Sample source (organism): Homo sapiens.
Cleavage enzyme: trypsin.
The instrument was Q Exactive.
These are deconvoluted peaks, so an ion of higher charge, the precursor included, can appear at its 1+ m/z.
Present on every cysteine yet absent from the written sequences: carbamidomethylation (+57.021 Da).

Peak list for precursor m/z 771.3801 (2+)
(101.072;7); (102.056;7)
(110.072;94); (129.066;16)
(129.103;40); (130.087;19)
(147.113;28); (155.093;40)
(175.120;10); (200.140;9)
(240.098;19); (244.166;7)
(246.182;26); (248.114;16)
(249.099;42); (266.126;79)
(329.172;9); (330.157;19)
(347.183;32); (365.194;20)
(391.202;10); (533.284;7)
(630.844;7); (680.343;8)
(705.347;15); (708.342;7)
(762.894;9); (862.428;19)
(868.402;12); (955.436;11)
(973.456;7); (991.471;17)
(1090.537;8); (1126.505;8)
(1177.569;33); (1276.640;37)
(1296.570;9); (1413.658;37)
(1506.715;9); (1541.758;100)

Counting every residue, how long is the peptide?
14 residues in total.

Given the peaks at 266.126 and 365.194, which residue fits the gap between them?
The observed gap, 99.068, agrees with the residue mass of valine (V), 99.068.

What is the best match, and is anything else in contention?
- HQVSVEGTNQTDVK | 99%

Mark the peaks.
immonium Q (101.072), immonium E (102.056), immonium H (110.072), y1-H2O (129.103), y1-NH3 (130.087), y1 (147.113), y2 (246.182), b2-H2O (248.114), b2-NH3 (249.099), b2 (266.126), b3-H2O (347.183), b3 (365.194), b5-H2O (533.284), b6 (680.343), y8 (862.428), y9-H2O (973.456), y9 (991.471), y10 (1090.537), y11 (1177.569), y12 (1276.640), precursor (1541.758)

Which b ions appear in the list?
b2, b3 and b6.